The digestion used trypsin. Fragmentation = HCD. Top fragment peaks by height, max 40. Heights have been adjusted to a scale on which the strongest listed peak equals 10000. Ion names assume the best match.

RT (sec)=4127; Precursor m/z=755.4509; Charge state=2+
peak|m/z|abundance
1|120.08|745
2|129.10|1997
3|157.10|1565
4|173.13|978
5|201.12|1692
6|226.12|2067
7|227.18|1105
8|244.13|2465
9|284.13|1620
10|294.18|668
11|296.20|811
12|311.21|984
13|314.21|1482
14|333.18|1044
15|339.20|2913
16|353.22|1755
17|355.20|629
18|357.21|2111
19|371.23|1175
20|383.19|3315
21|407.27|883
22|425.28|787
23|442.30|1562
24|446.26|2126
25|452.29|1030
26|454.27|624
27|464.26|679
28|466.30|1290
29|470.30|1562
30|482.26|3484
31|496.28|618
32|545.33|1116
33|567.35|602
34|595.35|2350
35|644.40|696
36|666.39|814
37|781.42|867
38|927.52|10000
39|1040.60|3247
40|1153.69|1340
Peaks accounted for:
- 333.18: y3
- 446.26: y4
- 545.33: y5
- 644.40: y6
- 927.52: y9
- 464.26: y9²⁺
- 1040.60: y10
- 1153.69: y11
- 157.10: b2
- 244.13: b3
- 357.21: b4
- 470.30: b5
- 226.12: b3-H2O
- 339.20: b4-H2O
- 452.29: b5-H2O
- 129.10: a2
- 442.30: a5
- 173.13: int(SL-CO)
- 201.12: int(SL)
- 227.18: int(LL)
- 284.13: int(PAD)
- 296.20: int(SLL-H2O)
- 314.21: int(SLL)
- 383.19: int(PADV)
- 482.26: int(PADVV)
- 595.35: int(PADVVI)
Match: GVSLLLPADVVIADK
Match confidence: 99%
Modified residues: none
Formula: C69H120N16O21
Monoisotopic mass: 1508.8814 Da
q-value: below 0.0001